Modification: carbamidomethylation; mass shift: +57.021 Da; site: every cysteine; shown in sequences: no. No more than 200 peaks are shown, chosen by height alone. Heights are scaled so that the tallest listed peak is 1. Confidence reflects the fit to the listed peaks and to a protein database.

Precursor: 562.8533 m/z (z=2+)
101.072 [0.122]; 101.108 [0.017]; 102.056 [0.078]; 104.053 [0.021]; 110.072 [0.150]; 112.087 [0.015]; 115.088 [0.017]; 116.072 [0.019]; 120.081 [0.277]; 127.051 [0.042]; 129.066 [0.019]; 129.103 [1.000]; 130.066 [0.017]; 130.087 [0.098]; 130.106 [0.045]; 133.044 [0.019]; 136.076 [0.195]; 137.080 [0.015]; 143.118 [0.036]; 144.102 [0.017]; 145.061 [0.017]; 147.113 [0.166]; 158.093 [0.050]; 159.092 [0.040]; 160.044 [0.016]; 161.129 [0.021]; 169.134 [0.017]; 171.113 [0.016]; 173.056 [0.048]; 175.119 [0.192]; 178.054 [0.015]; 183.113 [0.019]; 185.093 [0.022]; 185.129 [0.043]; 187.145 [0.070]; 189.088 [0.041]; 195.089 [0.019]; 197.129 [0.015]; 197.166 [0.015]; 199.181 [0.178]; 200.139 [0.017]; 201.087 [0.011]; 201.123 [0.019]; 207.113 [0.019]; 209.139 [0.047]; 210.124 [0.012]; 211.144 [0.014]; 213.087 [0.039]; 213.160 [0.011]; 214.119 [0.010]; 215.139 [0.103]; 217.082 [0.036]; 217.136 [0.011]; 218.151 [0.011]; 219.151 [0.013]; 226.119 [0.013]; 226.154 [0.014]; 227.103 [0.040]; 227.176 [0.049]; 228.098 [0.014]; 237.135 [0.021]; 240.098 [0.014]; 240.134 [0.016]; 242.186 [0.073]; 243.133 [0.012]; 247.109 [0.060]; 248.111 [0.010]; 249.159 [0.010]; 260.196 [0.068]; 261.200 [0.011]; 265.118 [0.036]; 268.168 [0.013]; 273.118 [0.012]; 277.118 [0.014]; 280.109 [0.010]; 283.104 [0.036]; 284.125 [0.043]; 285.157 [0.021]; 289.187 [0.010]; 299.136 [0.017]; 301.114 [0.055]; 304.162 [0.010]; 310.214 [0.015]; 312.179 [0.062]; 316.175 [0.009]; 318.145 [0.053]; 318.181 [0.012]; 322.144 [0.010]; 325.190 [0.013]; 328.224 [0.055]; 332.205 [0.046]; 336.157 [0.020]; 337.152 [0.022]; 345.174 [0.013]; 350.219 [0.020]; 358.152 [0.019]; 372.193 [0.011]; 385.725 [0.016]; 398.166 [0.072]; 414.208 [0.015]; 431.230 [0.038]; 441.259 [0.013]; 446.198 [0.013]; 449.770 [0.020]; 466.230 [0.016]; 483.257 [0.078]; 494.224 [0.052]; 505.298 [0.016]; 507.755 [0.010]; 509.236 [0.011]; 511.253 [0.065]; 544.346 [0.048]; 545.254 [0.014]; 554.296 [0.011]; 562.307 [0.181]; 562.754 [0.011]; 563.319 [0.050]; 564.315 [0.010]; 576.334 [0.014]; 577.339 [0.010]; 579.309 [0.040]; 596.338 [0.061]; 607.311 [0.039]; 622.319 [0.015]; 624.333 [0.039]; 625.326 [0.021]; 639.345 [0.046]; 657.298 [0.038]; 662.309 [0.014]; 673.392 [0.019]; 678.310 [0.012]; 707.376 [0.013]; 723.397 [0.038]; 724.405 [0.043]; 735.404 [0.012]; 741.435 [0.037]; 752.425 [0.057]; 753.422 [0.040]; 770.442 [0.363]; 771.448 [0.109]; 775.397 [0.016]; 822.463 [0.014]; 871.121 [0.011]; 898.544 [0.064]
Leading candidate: LLKPEGNLLK [0.99]
Modified residues: none; Precursor error: -4.0 ppm; Share of listed intensity explained: 38%; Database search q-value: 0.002; Protein match: Ribosome biogenesis protein NOP53 (NCU05233, Q7S8H5); Protein positions: 403-412; Taxon: Neurospora crassa; Residues whose order the peaks leave open: G6-N7
Fragment ions:
mz,ion
101.108,immonium K
102.056,immonium E
129.103,y1-H2O
130.087,y1-NH3
130.106,y1-H2O isotope
147.113,y1
199.181,a2
227.176,b2
242.186,y2-H2O
260.196,y2
261.200,y2 isotope
385.725,y7²⁺
441.259,y8-NH3²⁺
449.770,y8²⁺
544.346,y5
673.392,y6
735.404,b7-NH3
752.425,b7
753.422,b7 isotope
770.442,y7
771.448,y7 isotope
898.544,y8

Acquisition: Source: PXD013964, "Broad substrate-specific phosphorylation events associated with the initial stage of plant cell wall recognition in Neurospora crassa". The sample was taken from Neurospora crassa. The sample: strain: FGSC 2489; genotype: wild type; medium: Vogel's salts, pre-grown on 2% sucrose; treatment: D-galacturonic acid + L-rhamnose; dose: 1 mM each; time: 2 minute. The protein sample was treated with trypsin for digestion. MS/MS acquired on Q Exactive.